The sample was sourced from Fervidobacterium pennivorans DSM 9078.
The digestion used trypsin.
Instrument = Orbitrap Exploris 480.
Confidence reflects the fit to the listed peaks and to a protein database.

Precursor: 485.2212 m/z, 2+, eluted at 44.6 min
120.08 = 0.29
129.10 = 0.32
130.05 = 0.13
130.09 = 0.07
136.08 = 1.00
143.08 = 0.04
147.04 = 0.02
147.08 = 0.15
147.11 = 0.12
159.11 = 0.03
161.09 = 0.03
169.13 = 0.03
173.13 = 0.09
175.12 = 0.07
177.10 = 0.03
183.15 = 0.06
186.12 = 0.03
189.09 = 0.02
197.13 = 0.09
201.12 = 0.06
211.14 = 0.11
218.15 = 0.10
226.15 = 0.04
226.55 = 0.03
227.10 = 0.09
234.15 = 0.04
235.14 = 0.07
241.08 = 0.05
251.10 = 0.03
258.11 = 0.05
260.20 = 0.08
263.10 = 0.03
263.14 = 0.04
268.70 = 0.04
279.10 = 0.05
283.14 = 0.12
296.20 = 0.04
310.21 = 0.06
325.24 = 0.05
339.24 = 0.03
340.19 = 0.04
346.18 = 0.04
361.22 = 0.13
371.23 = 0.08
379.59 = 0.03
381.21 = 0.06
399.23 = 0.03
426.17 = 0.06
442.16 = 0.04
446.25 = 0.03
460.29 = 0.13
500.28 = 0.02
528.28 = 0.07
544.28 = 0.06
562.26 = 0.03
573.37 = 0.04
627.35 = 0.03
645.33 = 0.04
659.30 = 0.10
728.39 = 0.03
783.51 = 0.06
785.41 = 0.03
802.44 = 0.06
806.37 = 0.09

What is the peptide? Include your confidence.
  YFDYYAK, 99%

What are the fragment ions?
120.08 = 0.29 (imm F)
129.10 = 0.32 (y1-H2O)
130.05 = 0.13 (unassigned)
130.09 = 0.07 (y1-NH3)
136.08 = 1.00 (imm Y)
143.08 = 0.04 (unassigned)
147.04 = 0.02 (unassigned)
147.08 = 0.15 (unassigned)
147.11 = 0.12 (y1)
159.11 = 0.03 (unassigned)
161.09 = 0.03 (unassigned)
169.13 = 0.03 (unassigned)
173.13 = 0.09 (unassigned)
175.12 = 0.07 (unassigned)
177.10 = 0.03 (unassigned)
183.15 = 0.06 (unassigned)
186.12 = 0.03 (unassigned)
189.09 = 0.02 (unassigned)
197.13 = 0.09 (unassigned)
201.12 = 0.06 (y2-NH3)
211.14 = 0.11 (unassigned)
218.15 = 0.10 (y2)
226.15 = 0.04 (unassigned)
226.55 = 0.03 (unassigned)
227.10 = 0.09 (unassigned)
234.15 = 0.04 (unassigned)
235.14 = 0.07 (unassigned)
241.08 = 0.05 (unassigned)
251.10 = 0.03 (internal DY-CO)
258.11 = 0.05 (unassigned)
260.20 = 0.08 (unassigned)
263.10 = 0.03 (internal FD)
263.14 = 0.04 (unassigned)
268.70 = 0.04 (unassigned)
279.10 = 0.05 (internal DY)
283.14 = 0.12 (a2)
296.20 = 0.04 (unassigned)
310.21 = 0.06 (unassigned)
325.24 = 0.05 (unassigned)
339.24 = 0.03 (unassigned)
340.19 = 0.04 (unassigned)
346.18 = 0.04 (unassigned)
361.22 = 0.13 (unassigned)
371.23 = 0.08 (unassigned)
379.59 = 0.03 (unassigned)
381.21 = 0.06 (y3)
399.23 = 0.03 (unassigned)
426.17 = 0.06 (b3)
442.16 = 0.04 (internal DYY)
446.25 = 0.03 (unassigned)
460.29 = 0.13 (unassigned)
500.28 = 0.02 (unassigned)
528.28 = 0.07 (unassigned)
544.28 = 0.06 (y4)
562.26 = 0.03 (unassigned)
573.37 = 0.04 (unassigned)
627.35 = 0.03 (unassigned)
645.33 = 0.04 (unassigned)
659.30 = 0.10 (y5)
728.39 = 0.03 (unassigned)
783.51 = 0.06 (unassigned)
785.41 = 0.03 (unassigned)
802.44 = 0.06 (unassigned)
806.37 = 0.09 (y6)

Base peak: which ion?
m/z 136.08: imm Y, the immonium ion of tyrosine.

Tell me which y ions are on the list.
y1, y2, y3, y4, y5 and y6.

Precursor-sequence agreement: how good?
Theoretical m/z = 485.2213, thus error = -0.1 ppm.

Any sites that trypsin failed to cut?
None present.